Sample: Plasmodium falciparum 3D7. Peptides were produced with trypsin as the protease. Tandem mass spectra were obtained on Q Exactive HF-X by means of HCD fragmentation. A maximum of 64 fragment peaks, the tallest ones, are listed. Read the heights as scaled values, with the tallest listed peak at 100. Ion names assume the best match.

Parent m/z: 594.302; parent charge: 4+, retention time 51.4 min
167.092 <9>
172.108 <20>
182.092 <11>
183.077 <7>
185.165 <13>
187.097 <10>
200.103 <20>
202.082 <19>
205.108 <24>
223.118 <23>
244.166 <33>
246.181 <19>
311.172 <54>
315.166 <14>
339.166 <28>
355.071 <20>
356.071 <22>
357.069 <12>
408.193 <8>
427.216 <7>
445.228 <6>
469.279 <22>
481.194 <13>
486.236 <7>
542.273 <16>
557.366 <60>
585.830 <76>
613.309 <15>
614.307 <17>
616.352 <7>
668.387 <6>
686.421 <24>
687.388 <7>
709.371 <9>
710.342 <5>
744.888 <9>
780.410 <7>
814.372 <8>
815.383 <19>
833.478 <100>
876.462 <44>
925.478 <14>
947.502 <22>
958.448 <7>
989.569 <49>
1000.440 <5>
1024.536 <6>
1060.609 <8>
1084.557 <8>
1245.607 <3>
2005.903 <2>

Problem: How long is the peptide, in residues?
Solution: Residue count: 21.

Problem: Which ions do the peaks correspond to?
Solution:
876.462: y(7)
244.166: y(2)
469.279: y(4)
947.502: y(8)
200.103: int AAG
815.383: b(7)
202.082: b(2)
315.166: b(3)
709.371: y(12)²⁺
744.888: y(13)²⁺
1084.557: y(9)
408.193: b(7)²⁺
780.410: y(14)²⁺
616.352: y(5)

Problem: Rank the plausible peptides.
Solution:
- SNLKENEAAGYIHAPYFPQPK	high

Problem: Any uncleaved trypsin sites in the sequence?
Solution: 1 missed, following K4.

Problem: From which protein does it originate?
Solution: Translocation protein SEC63, putative (PF3D7_1318800, Q8IEC8), residues 478 to 498.